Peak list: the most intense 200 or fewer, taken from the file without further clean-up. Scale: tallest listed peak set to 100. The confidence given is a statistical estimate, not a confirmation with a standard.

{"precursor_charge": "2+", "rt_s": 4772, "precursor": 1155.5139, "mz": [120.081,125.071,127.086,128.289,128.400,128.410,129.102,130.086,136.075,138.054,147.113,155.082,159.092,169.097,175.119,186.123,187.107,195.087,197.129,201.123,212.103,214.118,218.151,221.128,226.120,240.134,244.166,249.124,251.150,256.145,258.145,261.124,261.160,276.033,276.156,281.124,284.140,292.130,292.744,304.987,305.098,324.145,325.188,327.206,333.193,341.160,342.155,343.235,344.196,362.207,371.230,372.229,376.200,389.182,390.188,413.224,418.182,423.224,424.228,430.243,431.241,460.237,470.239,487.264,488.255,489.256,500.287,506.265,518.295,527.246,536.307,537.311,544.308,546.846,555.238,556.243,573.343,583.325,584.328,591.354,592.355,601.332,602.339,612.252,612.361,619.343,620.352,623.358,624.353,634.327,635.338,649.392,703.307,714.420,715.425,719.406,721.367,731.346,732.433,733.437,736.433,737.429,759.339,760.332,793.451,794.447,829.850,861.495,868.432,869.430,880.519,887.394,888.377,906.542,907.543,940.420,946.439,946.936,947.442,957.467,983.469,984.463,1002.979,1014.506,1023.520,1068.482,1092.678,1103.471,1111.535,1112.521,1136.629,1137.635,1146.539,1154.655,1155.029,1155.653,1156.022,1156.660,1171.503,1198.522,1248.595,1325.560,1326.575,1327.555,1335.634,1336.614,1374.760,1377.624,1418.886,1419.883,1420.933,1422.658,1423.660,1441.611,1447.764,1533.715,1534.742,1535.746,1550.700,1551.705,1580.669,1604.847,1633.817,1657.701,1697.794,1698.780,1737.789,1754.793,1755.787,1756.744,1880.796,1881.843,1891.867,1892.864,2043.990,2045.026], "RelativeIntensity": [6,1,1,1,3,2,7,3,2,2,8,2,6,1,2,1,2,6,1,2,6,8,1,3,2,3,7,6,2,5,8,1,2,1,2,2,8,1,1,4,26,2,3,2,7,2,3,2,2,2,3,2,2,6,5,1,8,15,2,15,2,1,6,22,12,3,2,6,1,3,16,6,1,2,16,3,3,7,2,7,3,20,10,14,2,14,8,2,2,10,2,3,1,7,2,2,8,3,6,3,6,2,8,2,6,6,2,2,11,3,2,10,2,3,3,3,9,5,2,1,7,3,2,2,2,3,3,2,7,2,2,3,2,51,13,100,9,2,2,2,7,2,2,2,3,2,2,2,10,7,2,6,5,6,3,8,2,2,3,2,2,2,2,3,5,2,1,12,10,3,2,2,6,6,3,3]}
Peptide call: (carb)-MMIHGFQSSHQDFSFGPWK - 0.25
Assigned peaks:
m/z 120.081: imm F
m/z 129.102: y1-H2O
m/z 130.086: y1-NH3
m/z 147.113: y1
m/z 159.092: imm W
m/z 292.130: int. SFG
m/z 333.193: y2
m/z 341.160: int. GPW
m/z 342.155: int. HGF
m/z 389.182: int. SFGP
m/z 413.224: y3-NH3
m/z 430.243: y3
m/z 470.239: y4-NH3
m/z 487.264: y4
m/z 634.327: y5
m/z 703.307: y12-NH3 2+
m/z 721.367: y6
m/z 760.332: b6
m/z 829.850: b14-H2O 2+
m/z 868.432: y7
m/z 869.430: y7 13C
m/z 888.377: b7
m/z 946.439: y16 2+
m/z 946.936: y16 2+ 13C
m/z 947.442: y16 2+ 13C2
m/z 983.469: y8
m/z 1002.979: y17 2+
m/z 1068.482: y18 2+
m/z 1111.535: y9
m/z 1248.595: y10
m/z 1327.555: b11
m/z 1335.634: y11
m/z 1422.658: y12
m/z 1423.660: y12 13C
m/z 1550.700: y13
m/z 1551.705: y13 13C
m/z 1697.794: y14
m/z 1737.789: y15-NH3
m/z 1754.793: y15
m/z 1755.787: y15 13C
m/z 1880.796: b16
m/z 1891.867: y16
m/z 1892.864: y16 13C

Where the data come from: The sample was sourced from Mus musculus. Conditions of this sample: material: male germ cells; fraction: fraction 5. Proteolysis: trypsin. For these measurements the instrument was Q Exactive HF and fragmentation was done by HCD.